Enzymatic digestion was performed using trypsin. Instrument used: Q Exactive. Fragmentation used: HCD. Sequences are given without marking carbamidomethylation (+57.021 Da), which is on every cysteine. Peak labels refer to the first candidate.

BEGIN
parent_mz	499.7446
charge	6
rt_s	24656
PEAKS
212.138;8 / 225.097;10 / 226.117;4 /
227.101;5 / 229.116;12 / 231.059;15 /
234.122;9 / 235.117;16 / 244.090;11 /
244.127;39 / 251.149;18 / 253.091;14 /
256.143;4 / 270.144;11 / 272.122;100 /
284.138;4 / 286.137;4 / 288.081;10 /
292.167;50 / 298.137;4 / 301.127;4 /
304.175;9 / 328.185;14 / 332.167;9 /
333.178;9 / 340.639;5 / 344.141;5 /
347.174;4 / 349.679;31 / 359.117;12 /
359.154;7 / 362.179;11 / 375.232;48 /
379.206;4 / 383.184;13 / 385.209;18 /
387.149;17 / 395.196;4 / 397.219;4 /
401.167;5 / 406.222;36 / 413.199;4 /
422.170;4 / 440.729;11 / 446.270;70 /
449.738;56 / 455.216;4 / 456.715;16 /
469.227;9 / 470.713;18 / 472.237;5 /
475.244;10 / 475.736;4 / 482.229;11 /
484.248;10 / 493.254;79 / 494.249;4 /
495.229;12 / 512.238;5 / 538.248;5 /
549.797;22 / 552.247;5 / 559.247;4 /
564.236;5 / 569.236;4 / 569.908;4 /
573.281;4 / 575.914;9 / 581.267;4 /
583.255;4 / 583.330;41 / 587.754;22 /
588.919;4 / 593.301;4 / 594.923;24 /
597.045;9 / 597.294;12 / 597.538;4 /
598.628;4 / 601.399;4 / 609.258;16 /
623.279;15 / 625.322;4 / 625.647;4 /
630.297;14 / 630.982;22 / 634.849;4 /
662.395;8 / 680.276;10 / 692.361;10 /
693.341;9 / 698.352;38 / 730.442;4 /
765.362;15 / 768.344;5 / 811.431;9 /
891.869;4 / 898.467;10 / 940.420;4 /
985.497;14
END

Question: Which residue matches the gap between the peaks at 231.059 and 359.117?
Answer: The gap equals 128.058 and corresponds to glutamine (Q), which has a residue mass of 128.059.

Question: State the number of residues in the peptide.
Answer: Its length is 26 residues.

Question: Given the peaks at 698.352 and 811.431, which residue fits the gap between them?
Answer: Peak-to-peak difference 113.079; matches leucine or isoleucine (L/I), residue mass 113.084.

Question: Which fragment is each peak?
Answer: 375.23 [y3], 446.27 [y4], 583.33 [y5], 292.17 [y5^2], 698.35 [y6], 349.68 [y6^2], 811.43 [y7], 406.22 [y7^2], 898.47 [y8], 449.74 [y8^2], 985.50 [y9], 493.25 [y9^2], 549.80 [y10^2], 634.85 [y12^2], 692.36 [y13^2], 598.63 [y16^3], 630.98 [y17^3], 231.06 [b2], 359.12 [b3], 609.26 [b5], 940.42 [b8], 470.71 [b8^2], 552.25 [b9^2], 575.91 [b14^3], 891.87 [b15^2], 594.92 [b15^3], 397.22 [y7-H2O^2], 440.73 [y8-H2O^2], 484.25 [y9-H2O^2], 581.27 [a5], 225.10 [internal-SH], 229.12 [internal-LD], 235.12 [internal-HP], 244.09 [internal-DQ], 251.15 [internal-LH], 253.09 [internal-HD], 256.14 [internal-PW-CO], 284.14 [internal-PW], 286.14 [internal-DGI], 301.13 [internal-HY], 332.17 [internal-HPP], 379.21 [internal-QLH], 469.23 [internal-HPPH], 495.23 [internal-PPHY], 680.28 [internal-PWSHDG], 768.34 [internal-PHYPWS]

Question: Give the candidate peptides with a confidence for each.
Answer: DDQLHPPHYPWSHDGILSSLDHASIR
Assignment confidence: very high
Runners-up: none found